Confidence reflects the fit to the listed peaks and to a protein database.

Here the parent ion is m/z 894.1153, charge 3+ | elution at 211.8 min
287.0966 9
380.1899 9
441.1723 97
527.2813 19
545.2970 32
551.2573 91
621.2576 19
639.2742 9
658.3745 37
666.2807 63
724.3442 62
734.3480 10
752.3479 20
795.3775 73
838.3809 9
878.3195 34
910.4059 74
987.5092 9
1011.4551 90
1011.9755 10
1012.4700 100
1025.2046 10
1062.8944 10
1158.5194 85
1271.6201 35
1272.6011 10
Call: VASSSLIPNNDPTLLFTN(+0.98)AGMNQFK (confidence 0.90)
Mods: deamidation on N18
Chemical formula: C118H186N30O39S
Calculated monoisotopic mass: 2679.3214 Da
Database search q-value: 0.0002
From protein: Alanine--tRNA ligase (alaS, Q88EI8)
Residues: 22-46
Annotation: y6+ (724.34); y7+ (795.38); y8+ (910.41); y9+ (1011.46); y10+ (1158.52); y11+ (1271.62); y18++ (1011.98); b6+ (545.30); b7+ (658.37); b6-H2O+ (527.28); internal-PNND (441.17); internal-PNNDPT (639.27)

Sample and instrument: The sample was prepared from Pseudomonas putida KT2440. Sample details: strain: PaW85 (KT2440 isogenic); material: whole cells; genotype: rluA deletion; medium: M9 glucose + casamino acids; time: mid-log phase. Proteolysis was carried out with trypsin. Instrument of acquisition: LTQ Orbitrap XL.